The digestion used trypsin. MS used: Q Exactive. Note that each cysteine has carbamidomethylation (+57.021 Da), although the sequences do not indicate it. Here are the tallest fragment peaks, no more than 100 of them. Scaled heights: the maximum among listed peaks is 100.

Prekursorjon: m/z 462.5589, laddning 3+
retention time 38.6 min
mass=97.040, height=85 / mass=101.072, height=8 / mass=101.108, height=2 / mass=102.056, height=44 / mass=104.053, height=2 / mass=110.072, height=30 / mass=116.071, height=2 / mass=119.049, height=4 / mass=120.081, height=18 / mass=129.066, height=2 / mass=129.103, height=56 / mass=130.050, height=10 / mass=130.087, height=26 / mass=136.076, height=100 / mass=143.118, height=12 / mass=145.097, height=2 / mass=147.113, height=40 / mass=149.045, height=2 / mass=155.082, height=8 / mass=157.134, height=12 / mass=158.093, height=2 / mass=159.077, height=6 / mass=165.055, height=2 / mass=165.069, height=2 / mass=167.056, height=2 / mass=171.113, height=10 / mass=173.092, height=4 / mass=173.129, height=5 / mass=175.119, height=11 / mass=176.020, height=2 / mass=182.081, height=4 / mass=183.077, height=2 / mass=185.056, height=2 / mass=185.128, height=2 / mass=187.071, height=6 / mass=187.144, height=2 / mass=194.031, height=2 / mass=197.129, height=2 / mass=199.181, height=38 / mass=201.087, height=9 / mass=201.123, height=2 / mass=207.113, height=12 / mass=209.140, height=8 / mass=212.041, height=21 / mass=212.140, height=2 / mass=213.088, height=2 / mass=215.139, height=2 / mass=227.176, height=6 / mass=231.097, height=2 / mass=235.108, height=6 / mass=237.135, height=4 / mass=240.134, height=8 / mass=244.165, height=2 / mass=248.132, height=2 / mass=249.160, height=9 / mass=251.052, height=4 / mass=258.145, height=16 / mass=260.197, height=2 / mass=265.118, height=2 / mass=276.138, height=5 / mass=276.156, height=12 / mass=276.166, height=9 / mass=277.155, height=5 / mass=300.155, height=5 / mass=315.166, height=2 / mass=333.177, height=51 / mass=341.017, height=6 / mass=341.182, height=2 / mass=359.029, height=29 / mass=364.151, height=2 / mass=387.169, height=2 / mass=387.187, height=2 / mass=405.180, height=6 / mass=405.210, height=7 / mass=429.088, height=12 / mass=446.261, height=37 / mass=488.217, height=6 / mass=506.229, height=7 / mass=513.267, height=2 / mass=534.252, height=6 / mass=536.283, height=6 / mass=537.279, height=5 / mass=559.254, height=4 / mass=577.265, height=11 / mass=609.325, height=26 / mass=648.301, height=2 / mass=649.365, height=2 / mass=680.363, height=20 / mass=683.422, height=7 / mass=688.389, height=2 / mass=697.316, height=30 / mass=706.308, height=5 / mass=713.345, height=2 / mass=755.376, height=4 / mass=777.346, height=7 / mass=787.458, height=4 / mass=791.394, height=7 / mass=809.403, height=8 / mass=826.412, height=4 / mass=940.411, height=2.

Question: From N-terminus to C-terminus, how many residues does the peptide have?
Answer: It contains 12 residues.

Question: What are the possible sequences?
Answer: M(+15.99)KETAEAYLGEK - 0.99

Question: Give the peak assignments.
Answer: imm. K = 101.108, imm. E = 102.056, imm. M = 104.053, y1-18 = 129.103, y1-17 = 130.087, imm. Y = 136.076, y1 = 147.113, b2-64 = 212.140, y2-18 = 258.145, b2 = 276.138, y2 = 276.156, internal LGE = 300.155, y3-18 = 315.166, y3 = 333.177, b3-64 = 341.182, internal EAY = 364.151, b3-18 = 387.169, b3 = 405.180, y7^2+ = 405.210, y4 = 446.261, b4-18 = 488.217, b4 = 506.229, b5-64 = 513.267, b5-18 = 559.254, b5 = 577.265, y5 = 609.325, y6 = 680.363, b6 = 706.308, b7-64 = 713.345, b7 = 777.346, y7-18 = 791.394, y7 = 809.403, b8 = 940.411
Apparently also in the isolation window: HVDLAIEK, 2+, precursor 462.76. Ions: b2 = 237.135, b5 = 536.283, b6 = 649.365, y6 = 688.389, y7 = 787.458